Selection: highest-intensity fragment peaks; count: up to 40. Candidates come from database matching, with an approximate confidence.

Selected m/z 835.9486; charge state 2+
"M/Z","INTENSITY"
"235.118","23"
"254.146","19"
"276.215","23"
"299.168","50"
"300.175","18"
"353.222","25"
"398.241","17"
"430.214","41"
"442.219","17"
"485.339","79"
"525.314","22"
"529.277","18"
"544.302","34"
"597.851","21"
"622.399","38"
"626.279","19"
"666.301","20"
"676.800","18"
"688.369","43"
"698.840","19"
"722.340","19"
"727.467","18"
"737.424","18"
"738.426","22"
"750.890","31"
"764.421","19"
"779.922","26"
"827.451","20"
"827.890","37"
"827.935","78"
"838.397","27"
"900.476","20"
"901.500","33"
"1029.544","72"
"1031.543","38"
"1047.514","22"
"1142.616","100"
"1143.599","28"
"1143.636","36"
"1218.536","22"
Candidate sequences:
- LGQMVLEYDHPLKK (99%)
Modifications: none | Precursor mass error: -2.1 ppm | Matched intensity: 39% | Protein match: Nck-associated protein 1-like (NCKAP1L, P55160) | Residues: 176-189 | Organism: Homo sapiens | Precursor neutral mass: 1669.883 Da | Order not shown by the fragments: L1-G2, P11-L12
Annotated peaks: b3 299.17, b4 430.21, y4 485.34, b5 529.28, y5 622.40, b12^2 698.84, y6 737.42, y12^2 750.89, y7 900.48, y8 1029.54, y9 1142.62

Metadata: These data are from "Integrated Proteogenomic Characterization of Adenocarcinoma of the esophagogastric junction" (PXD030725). organism=Homo sapiens. The peptides result from digestion with trypsin. Spectrometer: autoflex.